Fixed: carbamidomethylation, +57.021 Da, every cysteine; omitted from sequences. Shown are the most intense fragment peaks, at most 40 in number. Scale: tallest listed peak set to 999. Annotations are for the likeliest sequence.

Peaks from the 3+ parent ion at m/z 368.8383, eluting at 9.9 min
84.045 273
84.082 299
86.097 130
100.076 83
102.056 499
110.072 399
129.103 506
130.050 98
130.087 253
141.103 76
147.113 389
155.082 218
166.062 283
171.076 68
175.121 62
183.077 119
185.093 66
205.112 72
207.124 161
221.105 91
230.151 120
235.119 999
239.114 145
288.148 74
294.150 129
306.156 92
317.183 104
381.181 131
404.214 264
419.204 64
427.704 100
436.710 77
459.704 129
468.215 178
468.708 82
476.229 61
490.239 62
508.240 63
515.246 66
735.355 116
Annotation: imm. E-H2O at 84.045 | imm. K-NH3 at 84.082 | imm. E at 102.056 | imm. H at 110.072 | y1-H2O at 129.103 | y1-NH3 at 130.087 | a2 at 141.103 | y1 at 147.113 | y2-CH4SO at 230.151 | b3-H2O at 288.148 | y2 at 294.150 | b3 at 306.156 | y3-CH4SO at 317.183 | y3 at 381.181 | y4-CH4SO at 404.214 | y8-CH4SO(2+) at 436.710 | y8-H2O(2+) at 459.704 | y4 at 468.215 | y8(2+) at 468.708 | b5-H2O at 490.239 | y7-CH4SO at 735.355
Candidate peptides:
1. APHTTESSM(+15.99)K	confident, 99%
Formula: C44H73N13O18S; Calculated monoisotopic mass: 1103.4917 Da; Explained intensity: 59%; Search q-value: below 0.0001; Organism: Caenorhabditis elegans; Order not shown by the fragments: A1-P2, T4-E6

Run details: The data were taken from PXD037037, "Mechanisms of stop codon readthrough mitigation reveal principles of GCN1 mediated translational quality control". Species in the dataset: Caenorhabditis elegans and Homo sapiens. Proteolysis was carried out with trypsin. The instrument in this experiment was Q Exactive HF; ions were fragmented by HCD.